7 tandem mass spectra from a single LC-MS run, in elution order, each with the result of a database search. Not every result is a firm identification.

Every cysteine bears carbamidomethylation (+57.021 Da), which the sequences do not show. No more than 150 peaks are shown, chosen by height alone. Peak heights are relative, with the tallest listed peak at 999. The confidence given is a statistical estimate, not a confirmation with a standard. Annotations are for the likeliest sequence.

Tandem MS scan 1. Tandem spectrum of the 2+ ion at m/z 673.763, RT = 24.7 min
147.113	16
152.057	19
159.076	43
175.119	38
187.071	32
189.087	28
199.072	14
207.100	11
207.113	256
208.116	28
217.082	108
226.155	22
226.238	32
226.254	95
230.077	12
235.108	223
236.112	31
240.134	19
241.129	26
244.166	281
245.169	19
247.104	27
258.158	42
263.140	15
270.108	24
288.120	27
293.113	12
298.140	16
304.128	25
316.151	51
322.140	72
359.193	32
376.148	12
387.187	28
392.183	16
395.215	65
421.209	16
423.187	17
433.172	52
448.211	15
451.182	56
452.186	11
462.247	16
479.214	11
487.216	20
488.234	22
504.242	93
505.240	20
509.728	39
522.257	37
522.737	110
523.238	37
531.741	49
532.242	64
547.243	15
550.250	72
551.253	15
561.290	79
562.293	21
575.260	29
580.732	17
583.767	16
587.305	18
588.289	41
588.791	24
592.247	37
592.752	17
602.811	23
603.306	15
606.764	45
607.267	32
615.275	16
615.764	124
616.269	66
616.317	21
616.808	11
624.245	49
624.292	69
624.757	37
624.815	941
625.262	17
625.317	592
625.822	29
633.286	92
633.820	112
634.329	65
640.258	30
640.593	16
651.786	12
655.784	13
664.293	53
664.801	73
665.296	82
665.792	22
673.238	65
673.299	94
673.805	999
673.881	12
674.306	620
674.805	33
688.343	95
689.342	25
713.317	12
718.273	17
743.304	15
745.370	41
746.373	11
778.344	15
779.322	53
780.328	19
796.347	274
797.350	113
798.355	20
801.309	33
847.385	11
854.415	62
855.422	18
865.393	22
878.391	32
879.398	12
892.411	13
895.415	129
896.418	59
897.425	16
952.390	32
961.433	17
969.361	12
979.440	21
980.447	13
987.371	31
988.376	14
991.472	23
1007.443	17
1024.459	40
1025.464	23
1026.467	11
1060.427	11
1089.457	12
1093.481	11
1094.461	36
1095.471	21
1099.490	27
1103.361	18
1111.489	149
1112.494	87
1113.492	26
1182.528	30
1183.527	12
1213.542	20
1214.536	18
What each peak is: 147.113 y1; 244.166 y2; 359.193 y3; 488.234 y4; 587.305 y5; 745.370 y7; 892.411 y8; 580.732 y10(2+); 187.071 b2; 288.120 b3; 1103.361 b10; 226.155 y2-H2O; 961.433 y9-H3PO4; 531.741 y10-H3PO4(2+); 270.108 b3-H2O; 159.076 a2; 245.169 y2 isotope; 532.242 y10-H3PO4(2+) isotope; 746.373 y7 isotope
Putative peptide: DATS[+79.9663]M[+15.9949]GTVEDPK, probability 70%; alternatively DAT[+79.9663]SM[+15.9949]GTVEDPK, probability 20%
The peaks do not settle the modification site.

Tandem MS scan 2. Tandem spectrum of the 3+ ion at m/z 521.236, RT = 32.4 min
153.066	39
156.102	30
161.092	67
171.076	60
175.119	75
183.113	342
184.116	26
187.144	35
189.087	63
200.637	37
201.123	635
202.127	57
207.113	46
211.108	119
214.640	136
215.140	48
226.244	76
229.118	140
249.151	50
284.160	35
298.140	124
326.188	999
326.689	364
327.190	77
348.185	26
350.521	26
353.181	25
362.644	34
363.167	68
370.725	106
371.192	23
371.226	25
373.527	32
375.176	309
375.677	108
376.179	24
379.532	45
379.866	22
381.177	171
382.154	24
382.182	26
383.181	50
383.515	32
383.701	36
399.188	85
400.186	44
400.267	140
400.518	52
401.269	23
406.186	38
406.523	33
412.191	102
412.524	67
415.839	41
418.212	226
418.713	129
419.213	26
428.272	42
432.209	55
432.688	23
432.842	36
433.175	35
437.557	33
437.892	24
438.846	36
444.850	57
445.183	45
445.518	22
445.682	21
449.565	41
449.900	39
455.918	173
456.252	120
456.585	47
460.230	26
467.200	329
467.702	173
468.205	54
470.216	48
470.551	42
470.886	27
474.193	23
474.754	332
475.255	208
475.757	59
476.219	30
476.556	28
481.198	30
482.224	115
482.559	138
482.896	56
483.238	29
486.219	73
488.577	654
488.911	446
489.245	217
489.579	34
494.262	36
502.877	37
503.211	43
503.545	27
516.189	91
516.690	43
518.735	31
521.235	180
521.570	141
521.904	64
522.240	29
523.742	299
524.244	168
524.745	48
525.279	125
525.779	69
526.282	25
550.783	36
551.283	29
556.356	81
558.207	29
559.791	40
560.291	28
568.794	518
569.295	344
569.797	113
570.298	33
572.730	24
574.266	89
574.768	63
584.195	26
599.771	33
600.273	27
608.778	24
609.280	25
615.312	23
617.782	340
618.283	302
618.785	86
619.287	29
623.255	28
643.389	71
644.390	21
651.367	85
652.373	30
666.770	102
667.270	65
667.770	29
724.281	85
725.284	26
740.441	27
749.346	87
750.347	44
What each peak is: 175.119 y1; 400.267 y3; 200.637 y3(2+); 556.356 y5; 643.389 y6; 740.441 y7; 370.725 y7(2+); 558.207 b4; 615.312 y11-H3PO4(2+); 460.230 b4-H3PO4; 724.281 b6-H3PO4; 362.644 b6-H3PO4(2+); 207.113 a2; 488.577 parent-H3PO4(3+); 521.235 parent(3+); 371.226 y7(2+) isotope; 401.269 y3 isotope; 488.911 parent-H3PO4(3+) isotope; 489.245 parent-H3PO4(3+) 2nd isotope; 489.579 parent-H3PO4(3+) 3rd isotope; 521.570 parent(3+) isotope; 521.904 parent(3+) 2nd isotope; 522.240 parent(3+) 3rd isotope; 644.390 y6 isotope; 725.284 b6-H3PO4 isotope
Putative peptide: SFRS[+79.9663]PS[+79.9663]PSGVPKR, probability 80%; alternatively S[+79.9663]FRSPS[+79.9663]PSGVPKR, probability 10%
The peaks do not settle the modification site.
Protein match: Peptidyl-prolyl cis-trans isomerase CYP63 (CYP63, Q9LY75)

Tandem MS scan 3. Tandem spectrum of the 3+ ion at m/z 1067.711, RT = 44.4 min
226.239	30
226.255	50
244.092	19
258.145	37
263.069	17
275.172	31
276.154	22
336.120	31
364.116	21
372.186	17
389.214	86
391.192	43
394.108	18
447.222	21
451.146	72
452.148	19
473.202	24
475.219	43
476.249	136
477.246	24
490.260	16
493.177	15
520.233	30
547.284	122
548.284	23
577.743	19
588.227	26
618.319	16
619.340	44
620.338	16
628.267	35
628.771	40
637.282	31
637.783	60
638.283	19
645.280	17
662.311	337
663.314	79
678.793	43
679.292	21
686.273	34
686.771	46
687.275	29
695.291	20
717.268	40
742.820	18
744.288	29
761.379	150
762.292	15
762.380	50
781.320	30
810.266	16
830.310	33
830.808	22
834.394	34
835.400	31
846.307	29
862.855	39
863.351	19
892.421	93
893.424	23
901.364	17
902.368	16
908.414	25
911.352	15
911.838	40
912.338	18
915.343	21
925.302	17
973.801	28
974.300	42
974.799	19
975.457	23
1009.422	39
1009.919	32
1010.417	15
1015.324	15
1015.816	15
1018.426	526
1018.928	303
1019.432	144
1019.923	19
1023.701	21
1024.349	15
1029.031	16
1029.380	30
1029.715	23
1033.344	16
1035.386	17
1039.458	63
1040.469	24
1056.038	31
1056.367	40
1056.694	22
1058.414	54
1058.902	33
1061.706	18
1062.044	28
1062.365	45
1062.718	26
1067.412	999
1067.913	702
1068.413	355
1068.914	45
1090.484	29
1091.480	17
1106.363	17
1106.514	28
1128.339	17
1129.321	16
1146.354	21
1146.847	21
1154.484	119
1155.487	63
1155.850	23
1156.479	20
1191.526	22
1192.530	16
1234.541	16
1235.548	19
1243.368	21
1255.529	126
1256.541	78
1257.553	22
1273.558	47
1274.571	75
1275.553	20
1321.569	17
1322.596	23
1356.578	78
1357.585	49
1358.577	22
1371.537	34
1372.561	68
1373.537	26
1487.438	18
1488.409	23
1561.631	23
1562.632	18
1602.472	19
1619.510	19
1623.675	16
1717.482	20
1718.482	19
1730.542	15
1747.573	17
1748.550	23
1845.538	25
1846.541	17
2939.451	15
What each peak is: 275.172 y2; 389.214 y3; 476.249 y4; 547.284 y5; 662.311 y6; 761.379 y7; 892.421 y8; 1039.458 y9; 520.233 y9(2+); 1154.484 y10; 577.743 y10(2+); 1255.529 y11; 628.267 y11(2+); 1356.578 y12; 678.793 y12(2+); 742.820 y13(2+); 473.202 b5; 588.227 b6; 717.268 b7; 846.307 b8; 1128.339 b10; 1243.368 b11; 1487.438 b13; 1602.472 b14; 1717.482 b15; 1845.538 b16; 258.145 y2-NH3; 372.186 y3-NH3; 645.280 y6-NH3; 975.457 y9-CH4SO; 1090.484 y10-CH4SO; 1191.526 y11-CH4SO; 915.343 b9-H3PO4; 1619.510 b15-H3PO4; 1747.573 b16-H3PO4; 1061.706 parent-H2O(3+); 244.092 int DQ; 263.069 int DM[+15.9949]; 364.116 int TDM[+15.9949]; 394.108 int DM[+15.9949]M; 493.177 int DM[+15.9949]MV; 548.284 y5 isotope; 628.771 y11(2+) isotope; 663.314 y6 isotope; 679.292 y12(2+) isotope; 762.380 y7 isotope; 893.424 y8 isotope; 1040.469 y9 isotope; 1062.044 parent-H2O(3+) isotope; 1091.480 y10-CH4SO isotope; 1155.487 y10 isotope; 1192.530 y11-CH4SO isotope; 1256.541 y11 isotope; 1257.553 y11 2nd isotope; 1357.585 y12 isotope; 1358.577 y12 2nd isotope; 1718.482 b15 isotope; 1846.541 b16 isotope
Putative peptide: VSNGDDEES[+79.9663]DDEDDDQTTDM[+15.9949]MVDASNQK, probability 90%; alternatively VSNGDDEES[+79.9663]DDEDDDQTTDMM[+15.9949]VDASNQK, probability 5%
The peaks do not settle the modification site.
Monoisotopic mass: 3200.1079 Da; Matched intensity: 33%; Bond coverage: 20 of 27; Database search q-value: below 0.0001; Protein match: Pre-rRNA-processing protein TSR2 (At5g27990, A0A5S9YA62)

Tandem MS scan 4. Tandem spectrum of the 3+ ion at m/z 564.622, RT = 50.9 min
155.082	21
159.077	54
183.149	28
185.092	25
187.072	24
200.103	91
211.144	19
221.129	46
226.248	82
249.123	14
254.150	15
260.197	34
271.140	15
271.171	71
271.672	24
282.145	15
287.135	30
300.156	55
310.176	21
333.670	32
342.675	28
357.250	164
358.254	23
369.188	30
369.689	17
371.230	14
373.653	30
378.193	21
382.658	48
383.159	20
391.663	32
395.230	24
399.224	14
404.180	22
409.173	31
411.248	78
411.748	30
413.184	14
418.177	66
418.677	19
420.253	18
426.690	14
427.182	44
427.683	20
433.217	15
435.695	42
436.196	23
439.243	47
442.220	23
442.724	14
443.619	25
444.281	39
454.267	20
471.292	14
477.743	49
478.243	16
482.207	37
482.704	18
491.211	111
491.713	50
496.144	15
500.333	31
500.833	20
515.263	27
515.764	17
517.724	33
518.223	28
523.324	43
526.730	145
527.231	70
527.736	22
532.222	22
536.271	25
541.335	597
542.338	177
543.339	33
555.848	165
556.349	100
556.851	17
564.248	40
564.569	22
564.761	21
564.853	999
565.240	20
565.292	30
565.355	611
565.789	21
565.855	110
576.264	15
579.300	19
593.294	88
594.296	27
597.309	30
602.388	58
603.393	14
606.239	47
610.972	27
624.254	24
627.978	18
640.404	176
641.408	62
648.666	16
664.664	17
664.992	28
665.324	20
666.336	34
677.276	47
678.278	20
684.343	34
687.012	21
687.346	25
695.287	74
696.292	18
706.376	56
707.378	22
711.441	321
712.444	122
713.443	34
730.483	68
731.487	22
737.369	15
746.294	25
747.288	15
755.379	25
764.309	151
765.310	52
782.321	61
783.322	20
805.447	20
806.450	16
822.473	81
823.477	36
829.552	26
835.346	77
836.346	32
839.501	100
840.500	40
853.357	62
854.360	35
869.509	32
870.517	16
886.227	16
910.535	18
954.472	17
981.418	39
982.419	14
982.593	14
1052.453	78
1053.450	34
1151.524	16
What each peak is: 260.197 y2; 357.250 y3; 444.281 y4; 541.335 y5; 271.171 y5(2+); 640.404 y6; 711.441 y7; 839.501 y8; 420.253 y8(2+); 910.535 y9; 624.254 b5; 695.287 b6; 782.321 b7; 391.663 b7(2+); 853.357 b8; 427.182 b8(2+); 981.418 b9; 491.211 b9(2+); 1052.453 b10; 526.730 b10(2+); 1151.524 b11; 576.264 b11(2+); 523.324 y5-H2O; 822.473 y8-NH3; 411.248 y8-H2O(2+); 439.243 b4-H3PO4; 606.239 b5-H2O; 597.309 b6-H3PO4; 677.276 b6-H2O; 684.343 b7-H3PO4; 764.309 b7-H2O; 342.675 b7-H3PO4(2+); 382.658 b7-H2O(2+); 755.379 b8-H3PO4; 835.346 b8-H2O; 378.193 b8-H3PO4(2+); 418.177 b8-H2O(2+); 442.220 b9-H3PO4(2+); 482.207 b9-H2O(2+); 954.472 b10-H3PO4; 477.743 b10-H3PO4(2+); 517.724 b10-H2O(2+); 159.077 int SA; 183.149 int PI-CO; 185.092 int PS; 200.103 int AQ; 211.144 int PI; 271.140 int AQA; 282.145 int PSP; 287.135 int SAQ; 395.230 int PSPI; 271.672 y5(2+) isotope; 358.254 y3 isotope; 383.159 b7-H2O(2+) isotope; 411.748 y8-H2O(2+) isotope; 418.677 b8-H2O(2+) isotope; 427.683 b8(2+) isotope; 442.724 b9-H3PO4(2+) isotope; 478.243 b10-H3PO4(2+) isotope; 482.704 b9-H2O(2+) isotope; 491.713 b9(2+) isotope; 518.223 b10-H2O(2+) isotope; 527.231 b10(2+) isotope; 527.736 b10(2+) 2nd isotope; 542.338 y5 isotope; 543.339 y5 2nd isotope; 641.408 y6 isotope; 678.278 b6-H2O isotope; 696.292 b6 isotope; 712.444 y7 isotope; 713.443 y7 2nd isotope; 765.310 b7-H2O isotope; 783.322 b7 isotope; 823.477 y8-NH3 isotope; 836.346 b8-H2O isotope; 840.500 y8 isotope; 854.360 b8 isotope; 982.419 b9 isotope; 1053.450 b10 isotope
Putative peptide: NRS[+79.9663]VSASAQAVPSPIK, probability 95%
Monoisotopic mass: 1690.8403 Da; Matched intensity: 55%; Bond coverage: 10 of 15; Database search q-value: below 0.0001
Likely interfering peptide: EGLVKGTLALK (2+), giving 187.072 b2; 300.156 b3; 399.224 b4; 602.388 y6; 730.483 y7; 829.552 y8; 869.509 b9; 982.593 b10

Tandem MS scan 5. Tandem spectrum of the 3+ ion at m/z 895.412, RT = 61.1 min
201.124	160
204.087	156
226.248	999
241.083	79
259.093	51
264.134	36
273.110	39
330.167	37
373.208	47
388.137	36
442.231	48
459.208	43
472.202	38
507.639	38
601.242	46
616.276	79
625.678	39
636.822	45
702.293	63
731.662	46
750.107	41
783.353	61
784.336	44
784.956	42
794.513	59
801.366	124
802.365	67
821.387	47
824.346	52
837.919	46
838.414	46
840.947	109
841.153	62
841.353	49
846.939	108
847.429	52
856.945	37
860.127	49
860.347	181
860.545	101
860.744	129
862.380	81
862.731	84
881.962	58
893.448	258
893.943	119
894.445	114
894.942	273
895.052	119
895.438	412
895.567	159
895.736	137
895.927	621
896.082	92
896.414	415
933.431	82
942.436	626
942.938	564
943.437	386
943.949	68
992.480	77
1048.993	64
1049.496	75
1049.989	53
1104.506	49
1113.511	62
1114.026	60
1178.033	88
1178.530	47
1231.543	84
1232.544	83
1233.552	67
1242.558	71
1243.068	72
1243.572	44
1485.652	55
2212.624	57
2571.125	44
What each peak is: 373.208 y3; 1485.652 y14; 942.436 y18(2+); 1048.993 y20(2+); 1113.511 y21(2+); 1178.033 y22(2+); 1242.558 y23(2+); 201.124 b2; 330.167 b3; 459.208 b4; 702.293 b6; 801.366 b7; 442.231 y4-H3PO4; 636.822 y13-H3PO4(2+); 893.448 y18-H3PO4(2+); 933.431 y18-H2O(2+); 1104.506 y21-H2O(2+); 783.353 b7-H2O; 784.336 b7-NH3; 388.137 int EEE; 472.202 int EENV; 802.365 b7 isotope; 893.943 y18-H3PO4(2+) isotope; 894.445 y18-H3PO4(2+) 2nd isotope; 942.938 y18(2+) isotope; 943.437 y18(2+) 2nd isotope; 1049.496 y20(2+) isotope; 1049.989 y20(2+) 2nd isotope; 1178.530 y22(2+) isotope; 1243.068 y23(2+) isotope; 1243.572 y23(2+) 2nd isotope
Putative peptide: SIEEENVPTTVDSGAADTTVKS[+79.9663]PEK, probability 85%
Monoisotopic mass: 2683.2113 Da; Matched intensity: 39%; Bond coverage: 8 of 24

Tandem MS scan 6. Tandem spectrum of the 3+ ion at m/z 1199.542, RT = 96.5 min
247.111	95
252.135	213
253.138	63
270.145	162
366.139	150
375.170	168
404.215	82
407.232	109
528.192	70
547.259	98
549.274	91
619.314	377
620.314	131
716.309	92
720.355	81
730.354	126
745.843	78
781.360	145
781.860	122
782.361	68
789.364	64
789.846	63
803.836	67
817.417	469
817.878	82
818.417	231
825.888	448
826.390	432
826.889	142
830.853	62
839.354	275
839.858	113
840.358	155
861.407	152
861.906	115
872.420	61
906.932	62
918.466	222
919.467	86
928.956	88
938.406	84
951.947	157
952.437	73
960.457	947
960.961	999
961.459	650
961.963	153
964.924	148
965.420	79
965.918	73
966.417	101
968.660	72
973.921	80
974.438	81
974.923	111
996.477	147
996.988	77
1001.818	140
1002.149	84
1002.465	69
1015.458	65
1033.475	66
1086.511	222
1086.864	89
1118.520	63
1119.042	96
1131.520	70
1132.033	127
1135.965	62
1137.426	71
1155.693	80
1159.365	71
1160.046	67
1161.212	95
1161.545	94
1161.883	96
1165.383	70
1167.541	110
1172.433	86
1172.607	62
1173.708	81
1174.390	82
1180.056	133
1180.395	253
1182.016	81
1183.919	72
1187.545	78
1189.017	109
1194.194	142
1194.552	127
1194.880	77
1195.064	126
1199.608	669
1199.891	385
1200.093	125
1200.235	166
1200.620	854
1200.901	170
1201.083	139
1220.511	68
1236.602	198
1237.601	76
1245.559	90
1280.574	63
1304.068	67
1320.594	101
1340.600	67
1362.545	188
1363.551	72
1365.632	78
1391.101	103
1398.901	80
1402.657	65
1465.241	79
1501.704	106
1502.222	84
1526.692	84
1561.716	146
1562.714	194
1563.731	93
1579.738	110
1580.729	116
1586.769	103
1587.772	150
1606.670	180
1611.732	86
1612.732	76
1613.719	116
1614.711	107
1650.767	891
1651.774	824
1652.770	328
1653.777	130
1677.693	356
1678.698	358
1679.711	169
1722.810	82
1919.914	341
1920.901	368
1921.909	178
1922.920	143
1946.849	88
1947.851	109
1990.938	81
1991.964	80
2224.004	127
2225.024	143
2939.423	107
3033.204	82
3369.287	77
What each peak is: 407.232 y3; 619.314 y5; 720.355 y6; 817.417 y7; 918.466 y8; 1236.602 y11; 1365.632 y12; 1650.767 y15; 825.888 y15(2+); 861.407 y16(2+); 1919.914 y18; 960.457 y18(2+); 1990.938 y19; 1611.732 y30(2+); 247.111 b2; 375.170 b3; 547.259 b5; 1362.545 b12; 1606.670 b14; 803.836 b14(2+); 1677.693 b15; 839.354 b15(2+); 938.406 b17(2+); 1946.849 b18; 973.921 b18(2+); 1586.769 y15-CH4SO; 951.947 y18-NH3(2+); 1562.714 y30-H3PO4(2+); 1579.738 b15-H3PO4; 830.853 b15-NH3(2+); 964.924 b18-H2O(2+); 1132.033 b22-H3PO4(2+); 252.135 int APT-H2O; 270.145 int APT; 253.138 int APT-H2O isotope; 620.314 y5 isotope; 818.417 y7 isotope; 826.390 y15(2+) isotope; 826.889 y15(2+) 2nd isotope; 839.858 b15(2+) isotope; 840.358 b15(2+) 2nd isotope; 861.906 y16(2+) isotope; 919.467 y8 isotope; 960.961 y18(2+) isotope; 961.459 y18(2+) 2nd isotope; 961.963 y18(2+) 3rd isotope; 965.420 b18-H2O(2+) isotope; 965.918 b18-H2O(2+) 2nd isotope; 966.417 b18-H2O(2+) 3rd isotope; 1237.601 y11 isotope; 1363.551 b12 isotope; 1580.729 b15-H3PO4 isotope; 1587.772 y15-CH4SO isotope; 1651.774 y15 isotope; 1652.770 y15 2nd isotope; 1653.777 y15 3rd isotope; 1678.698 b15 isotope; 1679.711 b15 2nd isotope; 1920.901 y18 isotope; 1921.909 y18 2nd isotope; 1922.920 y18 3rd isotope; 1947.851 b18 isotope
Putative peptide: M[+15.9949]VQTAS[+79.9663]SFKGDNPFAPTAPSTENGFTPTPDM[+15.9949]LK, probability 45%; alternatively M[+15.9949]VQTASS[+79.9663]FKGDNPFAPTAPSTENGFTPTPDM[+15.9949]LK, probability 40%
The peaks do not settle the modification site.
Protein match: Outer envelope protein 61 (OEP61, B7ZWR6)

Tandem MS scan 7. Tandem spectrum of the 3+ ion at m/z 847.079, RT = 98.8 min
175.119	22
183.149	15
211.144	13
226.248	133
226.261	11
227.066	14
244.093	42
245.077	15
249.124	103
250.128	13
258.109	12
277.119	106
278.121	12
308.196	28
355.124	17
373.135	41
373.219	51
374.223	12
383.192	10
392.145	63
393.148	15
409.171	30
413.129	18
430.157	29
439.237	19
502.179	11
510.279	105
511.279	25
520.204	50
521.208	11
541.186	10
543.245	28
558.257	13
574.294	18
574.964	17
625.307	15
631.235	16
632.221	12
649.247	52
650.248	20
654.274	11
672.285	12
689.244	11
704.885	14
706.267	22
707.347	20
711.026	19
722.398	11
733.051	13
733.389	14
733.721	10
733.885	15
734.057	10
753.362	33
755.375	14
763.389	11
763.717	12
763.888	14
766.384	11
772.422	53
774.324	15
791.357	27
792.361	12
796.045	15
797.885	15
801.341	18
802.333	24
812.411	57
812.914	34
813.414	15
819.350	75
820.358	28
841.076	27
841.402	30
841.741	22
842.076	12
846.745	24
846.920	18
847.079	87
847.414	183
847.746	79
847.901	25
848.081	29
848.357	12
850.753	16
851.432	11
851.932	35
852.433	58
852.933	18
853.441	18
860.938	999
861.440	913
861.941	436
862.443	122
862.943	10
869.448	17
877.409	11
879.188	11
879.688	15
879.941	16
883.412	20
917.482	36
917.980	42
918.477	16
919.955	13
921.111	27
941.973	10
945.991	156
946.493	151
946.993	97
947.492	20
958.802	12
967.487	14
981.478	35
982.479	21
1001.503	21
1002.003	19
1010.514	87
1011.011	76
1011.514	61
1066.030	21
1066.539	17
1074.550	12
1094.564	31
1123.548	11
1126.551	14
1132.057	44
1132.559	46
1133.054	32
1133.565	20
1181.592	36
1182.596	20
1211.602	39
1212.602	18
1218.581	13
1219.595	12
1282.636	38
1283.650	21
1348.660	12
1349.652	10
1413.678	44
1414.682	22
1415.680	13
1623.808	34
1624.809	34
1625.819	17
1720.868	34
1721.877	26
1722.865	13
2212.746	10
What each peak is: 175.119 y1; 373.219 y3; 510.279 y4; 625.307 y5; 753.362 y6; 852.433 y7; 981.478 y8; 1094.564 y9; 1181.592 y10; 1282.636 y11; 1413.678 y12; 707.347 y12(2+); 763.888 y13(2+); 1623.808 y14; 812.411 y14(2+); 1720.868 y15; 860.938 y15(2+); 917.482 y16(2+); 945.991 y17(2+); 1010.514 y18(2+); 1074.550 y19(2+); 1132.057 y20(2+); 277.119 b2; 392.145 b3; 520.204 b4; 649.247 b5; 706.267 b6; 819.350 b7; 1126.551 b10; 755.375 y13-NH3(2+); 851.932 y15-H2O(2+); 1001.503 y18-H2O(2+); 1066.030 y19-NH3(2+); 1123.548 y20-NH3(2+); 631.235 b5-H2O; 632.221 b5-NH3; 689.244 b6-NH3; 801.341 b7-H2O; 802.333 b7-NH3; 249.124 a2; 791.357 a7; 841.076 parent-H2O(3+); 847.079 parent(3+); 183.149 int LP-CO; 211.144 int LP; 227.066 int ED-H2O; 244.093 int DQ; 245.077 int ED; 258.109 int QE; 308.196 int LPP; 355.124 int EDQ-H2O; 373.135 int EDQ; 430.157 int DQEG; 439.237 int PPIM; 502.179 int EDQE; 250.128 a2 isotope; 278.121 b2 isotope; 374.223 y3 isotope; 393.148 b3 isotope; 511.279 y4 isotope; 521.208 b4 isotope; 650.248 b5 isotope; 792.361 a7 isotope; 812.914 y14(2+) isotope; 813.414 y14(2+) 2nd isotope; 820.358 b7 isotope; 841.402 parent-H2O(3+) isotope; 841.741 parent-H2O(3+) 2nd isotope; 842.076 parent-H2O(3+) 3rd isotope; 847.414 parent(3+) isotope; 847.746 parent(3+) 2nd isotope; 848.081 parent(3+) 3rd isotope; 853.441 y7 isotope; 861.440 y15(2+) isotope; 861.941 y15(2+) 2nd isotope; 862.443 y15(2+) 3rd isotope; 917.980 y16(2+) isotope; 918.477 y16(2+) 2nd isotope; 946.493 y17(2+) isotope; 946.993 y17(2+) 2nd isotope; 947.492 y17(2+) 3rd isotope; 982.479 y8 isotope; 1002.003 y18-H2O(2+) isotope; 1011.011 y18(2+) isotope; 1011.514 y18(2+) 2nd isotope; 1066.539 y19-NH3(2+) isotope; 1132.559 y20(2+) isotope; 1133.054 y20(2+) 2nd isotope; 1133.565 y20(2+) 3rd isotope; 1182.596 y10 isotope; 1283.650 y11 isotope; 1414.682 y12 isotope; 1415.680 y12 2nd isotope; 1624.809 y14 isotope; 1625.819 y14 2nd isotope; 1721.877 y15 isotope
Putative peptide: FEDQEGLPPIMTSLEVQDHPTR, probability 99%
Monoisotopic mass: 2538.2061 Da; Matched intensity: 86%; Bond coverage: 19 of 21; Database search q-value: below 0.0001

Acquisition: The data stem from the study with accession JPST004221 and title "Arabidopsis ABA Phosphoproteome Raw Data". The sample analysed here came from Arabidopsis thaliana. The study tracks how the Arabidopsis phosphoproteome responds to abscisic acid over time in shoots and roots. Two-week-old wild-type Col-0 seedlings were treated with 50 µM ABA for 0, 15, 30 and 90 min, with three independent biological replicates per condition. Sample details: strain: Col-0; genotype: wild type; material: shoot; treatment: abscisic acid (ABA); dose: 50 µM; time: 90 min; extract: phosphopeptide enrichment (HAMMOC). Peptides were produced with trypsin as the protease. Spectra were acquired by HCD fragmentation; the instrument was Q Exactive.